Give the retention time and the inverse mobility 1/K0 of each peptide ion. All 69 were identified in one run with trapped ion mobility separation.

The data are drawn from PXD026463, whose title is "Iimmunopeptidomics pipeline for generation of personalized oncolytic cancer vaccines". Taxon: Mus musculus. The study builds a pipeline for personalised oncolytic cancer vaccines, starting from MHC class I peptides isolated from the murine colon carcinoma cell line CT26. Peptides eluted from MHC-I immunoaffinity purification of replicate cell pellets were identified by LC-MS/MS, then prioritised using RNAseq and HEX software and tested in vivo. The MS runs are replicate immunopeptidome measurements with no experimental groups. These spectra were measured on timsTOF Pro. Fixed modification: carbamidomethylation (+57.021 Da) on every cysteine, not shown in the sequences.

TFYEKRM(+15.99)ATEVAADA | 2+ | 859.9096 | 12.8 min | 1.133
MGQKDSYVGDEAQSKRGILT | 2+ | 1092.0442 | 13.4 min | 1.253
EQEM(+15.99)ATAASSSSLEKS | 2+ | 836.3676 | 10.4 min | 1.099
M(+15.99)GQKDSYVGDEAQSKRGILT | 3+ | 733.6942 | 12.7 min | 0.971
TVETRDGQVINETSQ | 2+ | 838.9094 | 12.2 min | 1.080
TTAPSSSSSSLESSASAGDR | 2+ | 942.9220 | 11.7 min | 1.162
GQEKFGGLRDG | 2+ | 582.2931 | 10.8 min | 0.933
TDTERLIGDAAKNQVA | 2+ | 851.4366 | 15.8 min | 1.116
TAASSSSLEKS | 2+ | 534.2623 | 2.0 min | 0.847
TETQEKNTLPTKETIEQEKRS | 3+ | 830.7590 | 9.9 min | 0.993
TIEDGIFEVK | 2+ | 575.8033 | 21.1 min | 0.907
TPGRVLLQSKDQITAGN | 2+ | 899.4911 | 14.7 min | 1.155
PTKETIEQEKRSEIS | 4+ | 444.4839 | 12.7 min | 0.790
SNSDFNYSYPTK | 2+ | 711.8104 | 15.2 min | 0.995
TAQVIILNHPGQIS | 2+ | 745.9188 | 19.6 min | 1.038
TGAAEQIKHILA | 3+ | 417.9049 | 17.4 min | 0.772
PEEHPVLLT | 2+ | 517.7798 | 17.7 min | 0.859
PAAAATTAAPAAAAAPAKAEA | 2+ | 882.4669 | 13.6 min | 1.170
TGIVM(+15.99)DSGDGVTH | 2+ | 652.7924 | 12.9 min | 0.961
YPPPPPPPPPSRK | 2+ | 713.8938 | 13.7 min | 1.004
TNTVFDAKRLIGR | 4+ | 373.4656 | 17.3 min | 0.759
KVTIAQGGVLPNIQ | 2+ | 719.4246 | 20.8 min | 1.036
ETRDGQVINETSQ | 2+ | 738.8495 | 12.2 min | 1.009
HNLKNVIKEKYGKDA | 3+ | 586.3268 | 9.5 min | 0.892
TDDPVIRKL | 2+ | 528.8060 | 13.6 min | 0.890
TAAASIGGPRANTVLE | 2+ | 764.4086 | 16.3 min | 1.031
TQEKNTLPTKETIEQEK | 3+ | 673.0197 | 10.8 min | 0.958
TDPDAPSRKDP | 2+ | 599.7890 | 3.2 min | 0.919
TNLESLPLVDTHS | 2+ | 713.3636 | 22.2 min | 1.009
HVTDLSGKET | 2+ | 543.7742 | 7.9 min | 0.871
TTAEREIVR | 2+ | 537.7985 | 6.3 min | 0.884
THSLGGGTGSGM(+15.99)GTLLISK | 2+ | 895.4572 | 14.5 min | 1.151
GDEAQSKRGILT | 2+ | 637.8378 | 12.7 min | 0.983
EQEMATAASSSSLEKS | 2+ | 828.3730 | 13.1 min | 1.116
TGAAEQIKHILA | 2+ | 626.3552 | 17.4 min | 0.973
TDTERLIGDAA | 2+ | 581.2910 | 16.0 min | 0.905
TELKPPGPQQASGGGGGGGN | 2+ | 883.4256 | 12.6 min | 1.109
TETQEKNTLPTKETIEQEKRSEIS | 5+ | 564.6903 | 12.5 min | 0.900
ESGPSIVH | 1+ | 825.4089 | 10.9 min | 1.114
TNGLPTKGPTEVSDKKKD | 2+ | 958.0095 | 9.3 min | 1.173
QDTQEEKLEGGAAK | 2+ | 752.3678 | 11.2 min | 1.081
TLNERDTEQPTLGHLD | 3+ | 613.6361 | 15.4 min | 0.832
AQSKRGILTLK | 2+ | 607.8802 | 12.1 min | 0.989
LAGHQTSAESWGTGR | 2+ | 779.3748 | 10.3 min | 1.041
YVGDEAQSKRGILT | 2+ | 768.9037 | 13.0 min | 1.066
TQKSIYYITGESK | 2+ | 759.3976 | 13.4 min | 1.067
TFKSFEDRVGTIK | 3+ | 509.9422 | 14.5 min | 0.833
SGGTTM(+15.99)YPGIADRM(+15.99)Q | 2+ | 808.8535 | 13.4 min | 1.059
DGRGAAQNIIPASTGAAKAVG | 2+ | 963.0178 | 16.5 min | 1.181
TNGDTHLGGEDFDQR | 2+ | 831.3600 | 12.4 min | 1.082
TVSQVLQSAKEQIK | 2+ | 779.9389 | 16.6 min | 1.155
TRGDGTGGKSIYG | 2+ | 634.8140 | 3.7 min | 0.951
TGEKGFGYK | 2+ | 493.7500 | 3.8 min | 0.856
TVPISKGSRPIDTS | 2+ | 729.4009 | 11.4 min | 1.064
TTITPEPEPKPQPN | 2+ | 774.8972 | 13.3 min | 1.043
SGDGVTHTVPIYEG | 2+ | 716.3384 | 17.6 min | 0.987
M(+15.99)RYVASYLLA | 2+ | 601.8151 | 20.8 min | 0.944
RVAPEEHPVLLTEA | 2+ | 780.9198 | 16.3 min | 1.082
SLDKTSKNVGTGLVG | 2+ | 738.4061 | 13.1 min | 1.040
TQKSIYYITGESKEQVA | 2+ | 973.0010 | 15.3 min | 1.200
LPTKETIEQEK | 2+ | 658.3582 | 11.5 min | 0.996
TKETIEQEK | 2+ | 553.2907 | 11.5 min | 0.914
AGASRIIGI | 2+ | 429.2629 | 16.6 min | 0.797
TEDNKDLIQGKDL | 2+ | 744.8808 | 14.3 min | 1.053
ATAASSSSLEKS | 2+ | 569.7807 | 3.8 min | 0.893
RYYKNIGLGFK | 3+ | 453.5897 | 13.6 min | 0.786
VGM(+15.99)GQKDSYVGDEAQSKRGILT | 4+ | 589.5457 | 13.2 min | 0.889
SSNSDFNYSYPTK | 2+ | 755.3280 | 15.1 min | 1.025
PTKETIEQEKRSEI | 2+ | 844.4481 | 13.2 min | 1.119